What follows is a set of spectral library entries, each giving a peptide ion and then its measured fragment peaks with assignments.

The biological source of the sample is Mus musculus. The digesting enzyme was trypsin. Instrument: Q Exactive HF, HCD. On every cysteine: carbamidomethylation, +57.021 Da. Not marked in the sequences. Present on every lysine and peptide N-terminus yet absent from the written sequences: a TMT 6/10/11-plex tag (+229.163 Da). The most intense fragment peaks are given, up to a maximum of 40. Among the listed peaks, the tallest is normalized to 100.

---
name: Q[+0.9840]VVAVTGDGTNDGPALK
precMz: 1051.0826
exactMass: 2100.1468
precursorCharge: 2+
peaks:
- [120.638, 5.57]
- [163.000, 5.22]
- [166.393, 5.46]
- [178.053, 6.99]
- [188.160, 5.15]
- [230.170, 100.00, "cleaved tag"]
- [230.177, 7.95]
- [248.181, 43.55]
- [301.418, 10.16]
- [301.429, 90.58]
- [331.218, 11.00, "a1"]
- [359.212, 57.67, "b1"]
- [376.275, 36.89, "y1"]
- [430.286, 9.25, "a2"]
- [438.772, 5.08]
- [458.281, 59.47, "b2"]
- [489.359, 12.00, "y2"]
- [529.355, 6.71, "a3"]
- [557.350, 55.32, "b3"]
- [628.386, 49.15, "b4"]
- [657.451, 7.28, "y4"]
- [680.656, 5.56]
- [687.431, 5.47]
- [714.472, 72.17, "y5"]
- [727.455, 22.91, "b5"]
- [729.322, 27.27]
- [729.353, 5.88]
- [783.533, 5.90]
- [784.516, 5.35]
- [828.503, 8.83, "b6"]
- [835.245, 5.43]
- [1059.100, 6.88]
- [1303.169, 5.87]
- [1337.497, 6.20]
- [1374.700, 5.05, "y12"]
- [1411.335, 6.09]
- [1532.350, 5.51]
- [1786.255, 5.40]
- [1864.583, 5.47]
- [2012.238, 5.66]
Certainty: almost certain, 99%

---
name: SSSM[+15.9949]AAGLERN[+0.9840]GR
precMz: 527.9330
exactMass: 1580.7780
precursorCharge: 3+
peaks:
- [136.076, 8.39]
- [158.092, 16.33, "y1-17"]
- [175.119, 44.60, "y1"]
- [213.187, 14.07]
- [215.114, 8.87, "y2-17"]
- [230.170, 39.23, "cleaved tag"]
- [232.141, 100.00, "y2"]
- [248.181, 7.21]
- [252.138, 6.34, "y4^2"]
- [258.120, 12.06]
- [261.178, 7.51]
- [267.186, 8.07]
- [289.207, 9.29, "a1"]
- [301.162, 17.93]
- [312.130, 7.70]
- [317.202, 8.23, "b1"]
- [329.156, 10.17, "y3-18"]
- [330.141, 10.08, "y3-17"]
- [347.167, 35.55, "y3"]
- [360.244, 9.72]
- [404.234, 9.61, "b2"]
- [436.222, 6.76]
- [463.271, 15.14, "a3"]
- [467.839, 7.24]
- [473.256, 14.49, "b3-18"]
- [486.242, 6.71, "y4-17"]
- [491.266, 20.18, "b3"]
- [501.260, 19.31]
- [506.601, 25.22, "precursor-64^3"]
- [574.304, 28.15, "b4-64"]
- [595.322, 13.13]
- [615.285, 12.71, "y5-17"]
- [638.302, 6.38, "b4"]
- [643.830, 8.15]
- [645.341, 20.42, "b5-64"]
- [680.834, 7.32]
- [773.400, 17.71, "b7-64"]
- [785.390, 16.97, "y7-17"]
- [856.427, 9.34, "y8-17"]
- [897.373, 7.16]
Certainty: almost certain, 99%

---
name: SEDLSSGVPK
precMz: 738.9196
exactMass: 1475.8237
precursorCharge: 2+
peaks:
- [173.150, 6.44]
- [176.160, 7.06]
- [186.153, 4.43]
- [188.160, 7.76]
- [230.170, 83.30, "cleaved tag"]
- [230.177, 8.86]
- [248.181, 10.28]
- [287.191, 8.83]
- [289.207, 6.63, "a1"]
- [301.422, 4.26]
- [315.203, 8.28]
- [316.198, 4.49]
- [317.202, 9.89, "b1"]
- [318.213, 4.25]
- [372.280, 5.05]
- [376.275, 18.51, "y1"]
- [400.276, 4.81]
- [418.250, 6.51, "a2"]
- [446.245, 9.31, "b2"]
- [473.329, 100.00, "y2"]
- [487.308, 5.96]
- [489.287, 5.72]
- [558.345, 5.77]
- [561.272, 62.35, "b3"]
- [618.377, 4.65]
- [629.419, 4.24, "y4"]
- [659.392, 6.39]
- [674.357, 12.32, "b4"]
- [719.425, 6.69]
- [733.394, 4.36, "a5"]
- [758.463, 4.24]
- [761.389, 9.75, "b5"]
- [803.485, 6.37, "y6"]
- [830.407, 4.73, "b6-18"]
- [848.422, 8.46, "b6"]
- [887.431, 11.86, "b7-18"]
- [905.442, 40.36, "b7"]
- [916.571, 3.81, "y7"]
- [976.517, 12.89, "a8"]
- [1004.511, 18.20, "b8"]
Certainty: almost certain, 99%

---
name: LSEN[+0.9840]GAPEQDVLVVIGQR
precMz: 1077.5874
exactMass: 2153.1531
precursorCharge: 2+
peaks:
- [173.150, 4.75]
- [175.119, 26.00, "y1"]
- [188.160, 4.96]
- [199.108, 4.26, "internal-PE-28"]
- [213.160, 4.89, "internal-VL"]
- [227.103, 11.90, "internal-PE"]
- [230.170, 100.00, "cleaved tag"]
- [230.177, 5.34]
- [244.093, 5.24, "internal-QD"]
- [301.423, 23.72]
- [312.228, 4.73, "internal-VLV"]
- [315.259, 30.86, "a1"]
- [326.146, 4.85]
- [343.172, 5.17, "y3-17"]
- [343.254, 32.40, "b1"]
- [355.161, 23.88, "internal-PEQ"]
- [360.199, 16.36, "y3"]
- [430.286, 17.24, "b2"]
- [470.188, 57.86, "internal-PEQD"]
- [473.283, 10.78, "y4"]
- [531.335, 13.46, "a3"]
- [541.261, 6.20]
- [559.329, 15.04, "b3"]
- [569.256, 10.27, "internal-PEQDV"]
- [572.351, 11.85, "y5"]
- [602.372, 5.17]
- [674.356, 55.32, "b4"]
- [682.341, 5.19, "internal-PEQDVL"]
- [731.378, 36.65, "b5"]
- [774.420, 31.91, "a6"]
- [784.502, 11.97, "y7"]
- [802.414, 62.35, "b6"]
- [883.573, 44.46, "y8"]
- [1126.654, 5.80, "y10"]
- [1271.591, 11.40, "b10"]
- [1352.750, 21.04, "y12"]
- [1480.811, 36.06, "y14"]
- [1997.028, 14.73]
- [1999.051, 4.84]
- [2000.023, 5.24]
Certainty: almost certain, 99%